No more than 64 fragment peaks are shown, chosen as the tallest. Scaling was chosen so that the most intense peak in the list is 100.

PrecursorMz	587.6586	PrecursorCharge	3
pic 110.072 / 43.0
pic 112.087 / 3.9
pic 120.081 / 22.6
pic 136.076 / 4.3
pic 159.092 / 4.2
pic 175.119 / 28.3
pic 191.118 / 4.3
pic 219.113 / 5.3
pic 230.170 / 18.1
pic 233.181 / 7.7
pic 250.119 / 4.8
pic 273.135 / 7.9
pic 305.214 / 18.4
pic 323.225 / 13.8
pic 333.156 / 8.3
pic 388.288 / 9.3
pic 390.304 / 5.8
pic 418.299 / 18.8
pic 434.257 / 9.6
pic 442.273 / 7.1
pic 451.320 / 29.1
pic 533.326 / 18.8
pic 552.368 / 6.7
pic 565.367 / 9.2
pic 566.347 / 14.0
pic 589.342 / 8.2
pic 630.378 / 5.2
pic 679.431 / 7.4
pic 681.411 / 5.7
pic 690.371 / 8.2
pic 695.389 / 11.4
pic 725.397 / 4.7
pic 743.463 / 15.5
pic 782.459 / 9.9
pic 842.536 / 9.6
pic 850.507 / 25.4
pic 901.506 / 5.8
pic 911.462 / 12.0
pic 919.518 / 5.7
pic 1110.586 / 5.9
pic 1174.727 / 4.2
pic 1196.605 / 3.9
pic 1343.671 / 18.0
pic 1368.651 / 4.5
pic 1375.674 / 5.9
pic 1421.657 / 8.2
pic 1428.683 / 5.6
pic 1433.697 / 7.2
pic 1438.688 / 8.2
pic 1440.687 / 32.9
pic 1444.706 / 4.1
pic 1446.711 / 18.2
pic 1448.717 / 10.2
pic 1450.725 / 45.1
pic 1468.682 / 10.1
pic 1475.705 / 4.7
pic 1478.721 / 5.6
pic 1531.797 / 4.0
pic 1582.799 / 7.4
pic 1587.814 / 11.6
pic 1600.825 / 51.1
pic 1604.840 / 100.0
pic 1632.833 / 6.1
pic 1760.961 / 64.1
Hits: {"[+304.2071]-LFC[+57.0215]ADK[+304.2071]NER": "99%"}
Precursor error: +0.2 ppm; Matched intensity: 26%; Bond coverage: 5 of 8; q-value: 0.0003; Source protein: Protein argonaute-1 (LOC103066542, A0A9F2WG70); Species: Python bivittatus; Observed mass: 1759.954 Da; Residues whose order the peaks leave open: A4-D5, K6-E8
Peaks accounted for:
pic 110.072 / 43.0 = none
pic 112.087 / 3.9 = imm R-NH3
pic 120.081 / 22.6 = imm F
pic 136.076 / 4.3 = none
pic 159.092 / 4.2 = none
pic 175.119 / 28.3 = y(1)
pic 191.118 / 4.3 = none
pic 219.113 / 5.3 = none
pic 230.170 / 18.1 = none
pic 233.181 / 7.7 = none
pic 250.119 / 4.8 = none
pic 273.135 / 7.9 = none
pic 305.214 / 18.4 = intact tag
pic 323.225 / 13.8 = none
pic 333.156 / 8.3 = none
pic 388.288 / 9.3 = none
pic 390.304 / 5.8 = a(1)
pic 418.299 / 18.8 = b(1)
pic 434.257 / 9.6 = none
pic 442.273 / 7.1 = none
pic 451.320 / 29.1 = none
pic 533.326 / 18.8 = none
pic 552.368 / 6.7 = none
pic 565.367 / 9.2 = b(2)
pic 566.347 / 14.0 = none
pic 589.342 / 8.2 = none
pic 630.378 / 5.2 = none
pic 679.431 / 7.4 = none
pic 681.411 / 5.7 = none
pic 690.371 / 8.2 = none
pic 695.389 / 11.4 = none
pic 725.397 / 4.7 = b(3)
pic 743.463 / 15.5 = none
pic 782.459 / 9.9 = none
pic 842.536 / 9.6 = none
pic 850.507 / 25.4 = y(4)
pic 901.506 / 5.8 = none
pic 911.462 / 12.0 = b(5)
pic 919.518 / 5.7 = none
pic 1110.586 / 5.9 = none
pic 1174.727 / 4.2 = none
pic 1196.605 / 3.9 = y(7)
pic 1343.671 / 18.0 = y(8)
pic 1368.651 / 4.5 = none
pic 1375.674 / 5.9 = none
pic 1421.657 / 8.2 = none
pic 1428.683 / 5.6 = none
pic 1433.697 / 7.2 = none
pic 1438.688 / 8.2 = none
pic 1440.687 / 32.9 = none
pic 1444.706 / 4.1 = none
pic 1446.711 / 18.2 = none
pic 1448.717 / 10.2 = none
pic 1450.725 / 45.1 = none
pic 1468.682 / 10.1 = none
pic 1475.705 / 4.7 = none
pic 1478.721 / 5.6 = none
pic 1531.797 / 4.0 = none
pic 1582.799 / 7.4 = none
pic 1587.814 / 11.6 = none
pic 1600.825 / 51.1 = none
pic 1604.840 / 100.0 = none
pic 1632.833 / 6.1 = none
pic 1760.961 / 64.1 = precursor

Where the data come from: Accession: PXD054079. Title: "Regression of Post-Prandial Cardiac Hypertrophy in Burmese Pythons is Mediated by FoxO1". Material from Python bivittatus was analysed. The study asks how post-prandial cardiac hypertrophy in Burmese pythons regresses during fasting after a meal. Python ventricular tissue from several feeding timepoints (2 pythons per timepoint, 2 preparations per ventricle) was profiled by TMT-based proteomics alongside transcriptomics, and FoxO1 function was tested in cultured cardiomyocytes treated with post-fed python plasma. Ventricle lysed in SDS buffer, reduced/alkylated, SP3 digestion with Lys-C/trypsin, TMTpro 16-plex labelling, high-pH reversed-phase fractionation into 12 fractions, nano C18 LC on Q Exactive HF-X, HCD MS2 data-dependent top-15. Recorded for this sample: material: heart ventricle tissue; mixed: pooled feeding timepoints (TMT multiplex). The peptides result from digestion with trypsin. Analysis was carried out on Q Exactive HF-X. Processing: isotope clusters collapsed and converted to charge 1; other peaks left as measured.